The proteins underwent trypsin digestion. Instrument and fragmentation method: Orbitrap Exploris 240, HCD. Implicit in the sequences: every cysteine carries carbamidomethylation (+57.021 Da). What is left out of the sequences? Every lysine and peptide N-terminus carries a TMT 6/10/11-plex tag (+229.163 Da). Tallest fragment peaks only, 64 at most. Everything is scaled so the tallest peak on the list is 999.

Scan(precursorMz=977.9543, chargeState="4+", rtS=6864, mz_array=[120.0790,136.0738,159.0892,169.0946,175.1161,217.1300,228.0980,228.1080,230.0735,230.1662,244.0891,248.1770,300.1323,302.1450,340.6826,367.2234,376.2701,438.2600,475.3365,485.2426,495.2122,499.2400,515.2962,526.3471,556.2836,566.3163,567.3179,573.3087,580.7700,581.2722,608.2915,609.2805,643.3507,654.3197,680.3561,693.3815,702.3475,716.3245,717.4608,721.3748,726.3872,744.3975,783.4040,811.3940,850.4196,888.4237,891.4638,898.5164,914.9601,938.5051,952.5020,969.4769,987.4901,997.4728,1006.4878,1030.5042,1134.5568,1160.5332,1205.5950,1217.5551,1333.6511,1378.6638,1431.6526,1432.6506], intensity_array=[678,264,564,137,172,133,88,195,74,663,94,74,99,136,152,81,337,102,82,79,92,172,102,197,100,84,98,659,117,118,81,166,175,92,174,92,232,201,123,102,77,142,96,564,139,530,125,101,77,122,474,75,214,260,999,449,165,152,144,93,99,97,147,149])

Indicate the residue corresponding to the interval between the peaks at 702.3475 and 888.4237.
Observed difference: 186.0762. Matching residue: tryptophan (W). Residue mass: 186.0793.

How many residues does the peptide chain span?
Residue count: 32.

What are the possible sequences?
HAQGGMWYGVDINNENIADNFQAFVWEPAMVR [very strong, 99%]

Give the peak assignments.
120.0790 is immonium F | 230.1662 is whole tag | 573.3087 is y5 | 159.0892 is immonium W | 811.3940 is b6 | 888.4237 is y7 | 136.0738 is immonium Y | 997.4728 is b7 | 702.3475 is y6 | 987.4901 is y8 | 716.3245 is b11++ | 680.3561 is b5 | 175.1161 is y1 | 499.2400 is b7++ | 609.2805 is b9++ | 1134.5568 is y9 | 340.6826 is b5++ | 1160.5332 is b8 | 1432.6506 is b11 isotope | 1431.6526 is b11 | 1205.5950 is y10 | 169.0946 is internal-PA | 581.2722 is b8++ isotope | 580.7700 is b8++ | 438.2600 is b2 | 556.2836 is y5-NH3 | 300.1323 is internal-PAM | 1333.6511 is y11 | 783.4040 is a6 | 244.0891 is internal-NE | 1217.5551 is b9 | 566.3163 is b3 | 367.2234 is b1 | 485.2426 is y8-H2O++ | 969.4769 is y8-H2O | 230.0735 is internal-DN

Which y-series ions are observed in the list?
y1, y5, y6, y7, y8, y9, y10 and y11.

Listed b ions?
b1, b2, b3, b5, b6, b7, b8, b9 and b11.

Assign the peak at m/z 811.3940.
The peak at m/z 811.3940 is the ion b6, which here means the first 6 residues (HAQGGM), charge 1+.